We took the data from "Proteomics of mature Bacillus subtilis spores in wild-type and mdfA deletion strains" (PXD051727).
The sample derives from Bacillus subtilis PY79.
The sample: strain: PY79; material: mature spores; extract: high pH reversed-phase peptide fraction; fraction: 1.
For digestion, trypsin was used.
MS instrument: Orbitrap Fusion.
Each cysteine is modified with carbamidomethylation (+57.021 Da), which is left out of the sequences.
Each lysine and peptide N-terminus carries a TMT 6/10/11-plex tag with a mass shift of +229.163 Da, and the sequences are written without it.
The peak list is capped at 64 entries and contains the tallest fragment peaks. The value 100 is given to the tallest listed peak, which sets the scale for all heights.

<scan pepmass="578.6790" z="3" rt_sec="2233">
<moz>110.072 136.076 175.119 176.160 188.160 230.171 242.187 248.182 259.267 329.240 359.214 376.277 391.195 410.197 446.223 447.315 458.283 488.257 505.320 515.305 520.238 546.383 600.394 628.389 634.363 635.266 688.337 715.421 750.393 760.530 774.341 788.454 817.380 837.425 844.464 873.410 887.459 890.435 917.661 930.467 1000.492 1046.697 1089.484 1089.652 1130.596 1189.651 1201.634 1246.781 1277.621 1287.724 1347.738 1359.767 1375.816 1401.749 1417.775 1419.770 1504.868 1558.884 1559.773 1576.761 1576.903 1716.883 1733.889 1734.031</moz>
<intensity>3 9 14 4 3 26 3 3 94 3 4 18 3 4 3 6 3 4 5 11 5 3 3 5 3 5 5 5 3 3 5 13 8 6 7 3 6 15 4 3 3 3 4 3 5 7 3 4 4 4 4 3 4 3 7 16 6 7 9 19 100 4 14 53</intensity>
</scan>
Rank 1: EEAEELKAK [fairly high, 90%]
Chemical formula: C68[13C]12H135N14[15N]3O24 | Calculated monoisotopic mass: 1733.0180 Da | Error: -1.6 ppm | Source protein: Large ribosomal subunit protein bL12 (rplL, P02394) | Residues: 104-112 | Protein's organism: Bacillus subtilis | Measured neutral mass: 1733.015 Da | Order taken from the database: A3-E4
Labelled peaks: {"1734.031": "parent", "230.171": "cleaved tag", "376.277": "y1", "817.380": "b5", "447.315": "y2", "688.337": "b4", "359.214": "b1", "1246.781": "y7", "917.661": "y4", "488.257": "b2", "1287.724": "b7", "1375.816": "y8", "1046.697": "y5", "930.467": "b6"}
Likely interfering peptide: VEGISEVRDETDR, 3+, precursor 578.63. Ions: y1 175.119, y3 391.195, b2 458.283, b3 515.305, y4 520.238, b4 628.389, y5 635.266, b5 715.421, b6 844.464, y7 890.435, b12 1559.773